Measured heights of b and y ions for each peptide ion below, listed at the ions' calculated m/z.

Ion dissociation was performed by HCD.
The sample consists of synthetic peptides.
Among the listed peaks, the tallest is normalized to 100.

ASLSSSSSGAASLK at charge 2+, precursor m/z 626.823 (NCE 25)
[
(147.113,4) <y1>
(159.076,10) <b2>
(260.197,4) <y2>
(272.160,8) <b3>
(347.229,10) <y3>
(359.193,25) <b4>
(360.698,1) <y8++>
(404.214,1) <y9++>
(418.266,7) <y4>
(446.225,4) <b5>
(447.730,2) <y10++>
(489.303,2) <y5>
(491.246,5) <y11++>
(533.257,2) <b6>
(546.325,15) <y6>
(547.788,27) <y12++>
(591.304,6) <y13++>
(620.289,1) <b7>
(633.357,21) <y7>
(707.321,1) <b8>
(720.389,34) <y8>
(764.342,1) <b9>
(807.421,48) <y9>
(835.379,1) <b10>
(894.453,73) <y10>
(906.416,2) <b11>
(981.485,100) <y11>
(993.448,1) <b12>
(1094.569,9) <y12>
(1106.532,1) <b13>
(1181.601,1) <y13>
]

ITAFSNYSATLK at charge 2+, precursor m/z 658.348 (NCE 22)
[
(147.113,14) <y1>
(215.139,100) <b2>
(260.197,5) <y2>
(286.176,20) <b3>
(432.282,6) <y4>
(433.245,15) <b4>
(515.764,14) <y9++>
(519.314,15) <y5>
(551.282,24) <y10++>
(601.806,28) <y11++>
(682.377,13) <y6>
(796.420,31) <y7>
(883.452,84) <y8>
(1030.520,54) <y9>
(1101.557,92) <y10>
(1202.605,19) <y11>
]

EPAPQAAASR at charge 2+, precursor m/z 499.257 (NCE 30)
[
(175.119,2) <y1>
(227.103,4) <b2>
(262.151,8) <y2>
(333.188,15) <y3>
(350.690,100) <y7++>
(386.209,16) <y8++>
(404.225,20) <y4>
(434.735,4) <y9++>
(475.262,33) <y5>
(603.321,14) <y6>
(700.374,36) <y7>
(771.411,11) <y8>
]

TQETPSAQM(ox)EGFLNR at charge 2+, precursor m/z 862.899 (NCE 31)
[
(175.119,7) <y1>
(230.114,98) <b2>
(289.162,13) <y2>
(359.156,51) <b3>
(402.246,13) <y3>
(460.204,21) <b4>
(505.740,1) <y8++>
(541.258,1) <y9++>
(549.314,4) <y4>
(584.774,1) <y10++>
(606.336,23) <y5>
(633.301,67) <y11++>
(644.289,1) <b6>
(683.825,13) <y12++>
(715.326,1) <b7>
(735.378,13) <y6>
(882.414,15) <y7>
(990.420,1) <b9>
(1010.472,15) <y8>
(1081.510,13) <y9>
(1168.542,14) <y10>
(1265.594,100) <y11>
(1366.642,14) <y12>
(1495.685,12) <y13>
]

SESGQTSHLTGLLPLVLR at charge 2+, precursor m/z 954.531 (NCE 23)
[
(175.119,37) <y1>
(288.203,18) <y2>
(387.271,15) <y3>
(597.408,100) <y5>
(677.274,8) <b7>
(710.492,47) <y6>
(814.333,33) <b8>
(846.494,91) <y16++>
(880.598,41) <y8>
(927.417,77) <b9>
(981.646,87) <y9>
(1028.464,39) <b10>
(1094.730,56) <y10>
(1198.570,39) <b12>
(1231.788,18) <y11>
(1311.654,69) <b13>
(1318.821,38) <y12>
]

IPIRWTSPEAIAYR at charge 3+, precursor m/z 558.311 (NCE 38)
[
(175.119,29) <y1>
(211.144,8) <b2>
(261.655,1) <y4++>
(338.182,10) <y2>
(384.232,1) <b6++>
(409.219,41) <y3>
(410.222,21) <y7++>
(480.329,5) <b4>
(522.303,32) <y4>
(576.314,3) <b10++>
(593.341,75) <y5>
(666.409,1) <b5>
(675.352,9) <y11++>
(722.383,36) <y6>
(731.894,21) <y12++>
(749.906,1) <b13++>
(767.456,4) <b6>
(780.420,100) <y13++>
(819.436,43) <y7>
(854.488,12) <b7>
(906.468,10) <y8>
(1007.516,7) <y9>
(1080.584,5) <b9>
(1151.621,4) <b10>
(1193.595,9) <y10>
]

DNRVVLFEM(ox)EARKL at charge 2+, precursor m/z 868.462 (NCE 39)
[
(132.102,13) <y1>
(230.077,33) <b2>
(260.197,53) <y2>
(386.178,60) <b3>
(485.247,15) <b4>
(487.335,100) <y4>
(584.315,27) <b5>
(616.378,19) <y5>
(697.399,25) <b6>
(844.468,28) <b7>
(973.510,35) <b8>
]